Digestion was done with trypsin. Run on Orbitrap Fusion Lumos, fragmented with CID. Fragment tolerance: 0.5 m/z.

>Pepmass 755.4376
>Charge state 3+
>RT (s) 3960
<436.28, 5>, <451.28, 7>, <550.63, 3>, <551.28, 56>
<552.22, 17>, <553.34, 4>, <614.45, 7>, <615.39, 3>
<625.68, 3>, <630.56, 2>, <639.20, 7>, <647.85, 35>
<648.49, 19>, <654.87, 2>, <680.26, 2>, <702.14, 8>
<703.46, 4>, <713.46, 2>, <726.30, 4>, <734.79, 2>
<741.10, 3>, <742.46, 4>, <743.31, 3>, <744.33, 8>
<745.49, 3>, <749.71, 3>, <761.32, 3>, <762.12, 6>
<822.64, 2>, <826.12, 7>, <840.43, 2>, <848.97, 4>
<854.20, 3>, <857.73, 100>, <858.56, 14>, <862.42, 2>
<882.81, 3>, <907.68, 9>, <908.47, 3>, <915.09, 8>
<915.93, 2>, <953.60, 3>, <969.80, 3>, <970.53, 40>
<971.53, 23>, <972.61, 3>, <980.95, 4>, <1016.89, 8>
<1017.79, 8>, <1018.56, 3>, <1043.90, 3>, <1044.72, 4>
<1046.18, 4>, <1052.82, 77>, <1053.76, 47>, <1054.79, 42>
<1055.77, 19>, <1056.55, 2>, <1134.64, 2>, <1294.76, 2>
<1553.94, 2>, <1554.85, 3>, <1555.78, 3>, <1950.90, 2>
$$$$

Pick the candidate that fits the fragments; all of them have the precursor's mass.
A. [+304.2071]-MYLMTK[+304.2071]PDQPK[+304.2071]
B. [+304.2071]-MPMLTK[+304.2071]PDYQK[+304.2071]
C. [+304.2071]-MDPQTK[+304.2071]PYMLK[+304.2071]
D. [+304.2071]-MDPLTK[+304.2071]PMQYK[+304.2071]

[+304.2071]-MDPLTK[+304.2071]PMQYK[+304.2071], candidate D. b and y ions with a match: 5 for A, 8 for B, 9 for C and 17 for D.

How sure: high
Assignments:
- b(1), 436.28
- y(1), 451.28
- b(2), 551.28
- b(2) iso1, 552.22
- y(2), 614.45
- y(2) iso1, 615.39
- b(6)²⁺, 647.85
- y(6)²⁺, 702.14
- y(3), 742.46
- b(4)-NH3 or y(7)-NH3²⁺, 744.33
- b(4), 761.32
- b(8)²⁺, 762.12
- b(9)²⁺, 826.12
- y(9)²⁺, 857.73
- b(5), 862.42
- b(10)²⁺, 907.68
- y(10)²⁺, 915.09
- y(5)-NH3, 953.60
- y(5), 970.53
- y(5) iso1, 971.53
- b(6), 1294.76